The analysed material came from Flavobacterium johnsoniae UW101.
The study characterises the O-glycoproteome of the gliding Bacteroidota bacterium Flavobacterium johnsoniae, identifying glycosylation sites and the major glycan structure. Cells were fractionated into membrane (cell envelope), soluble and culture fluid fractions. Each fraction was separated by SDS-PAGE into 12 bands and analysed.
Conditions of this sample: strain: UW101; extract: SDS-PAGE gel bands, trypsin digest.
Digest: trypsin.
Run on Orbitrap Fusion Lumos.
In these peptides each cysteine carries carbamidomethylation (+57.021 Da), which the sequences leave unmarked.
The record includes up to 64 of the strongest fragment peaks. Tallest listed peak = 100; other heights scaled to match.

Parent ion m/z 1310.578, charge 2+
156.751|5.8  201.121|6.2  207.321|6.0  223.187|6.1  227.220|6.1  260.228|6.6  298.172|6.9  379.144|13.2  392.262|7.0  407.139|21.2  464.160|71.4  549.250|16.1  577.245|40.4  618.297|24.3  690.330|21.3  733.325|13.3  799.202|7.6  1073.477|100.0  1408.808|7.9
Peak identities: [(618.30, "y7"), (733.33, "y8"), (1073.48, "y11"), (407.14, "b3"), (464.16, "b4"), (577.25, "b5"), (690.33, "b6"), (379.14, "a3"), (549.25, "a5")]
Possible identities:
1) (+26)-CGYGILIGDQNTGGDPGWDGNGGSAR: 40%
Measured neutral mass: 2619.141 Da